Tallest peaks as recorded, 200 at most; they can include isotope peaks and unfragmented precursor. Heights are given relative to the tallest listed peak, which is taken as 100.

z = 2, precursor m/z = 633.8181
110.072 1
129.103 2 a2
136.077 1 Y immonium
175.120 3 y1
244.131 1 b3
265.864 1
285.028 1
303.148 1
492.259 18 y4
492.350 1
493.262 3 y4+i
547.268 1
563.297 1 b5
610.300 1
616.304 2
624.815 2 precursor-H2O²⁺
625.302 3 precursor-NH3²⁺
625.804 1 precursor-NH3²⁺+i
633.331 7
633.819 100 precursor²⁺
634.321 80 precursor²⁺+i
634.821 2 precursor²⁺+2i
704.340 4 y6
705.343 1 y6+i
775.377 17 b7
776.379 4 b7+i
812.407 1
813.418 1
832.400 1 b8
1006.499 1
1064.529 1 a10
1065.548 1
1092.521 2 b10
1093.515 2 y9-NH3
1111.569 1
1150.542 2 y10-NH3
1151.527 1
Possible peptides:
#1 VGSYRPDGPYR | high
Modifications: none
Chemical formula: C56H83N17O17
Precursor error: +5.0 ppm
Explained intensity: 94%
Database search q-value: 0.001

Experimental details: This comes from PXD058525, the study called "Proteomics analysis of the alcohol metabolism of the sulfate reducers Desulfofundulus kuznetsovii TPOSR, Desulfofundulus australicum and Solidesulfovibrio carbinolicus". Conditions of this sample: material: cells; genotype: wild type; treatment: electron donor: ethanol; dose: 20 mM; medium: sulfate basal medium with cobalt and vitamin B12; time: mid-exponential phase. enzyme=trypsin. Mass spectrometer: Orbitrap Exploris 480. Fragmentation method: HCD.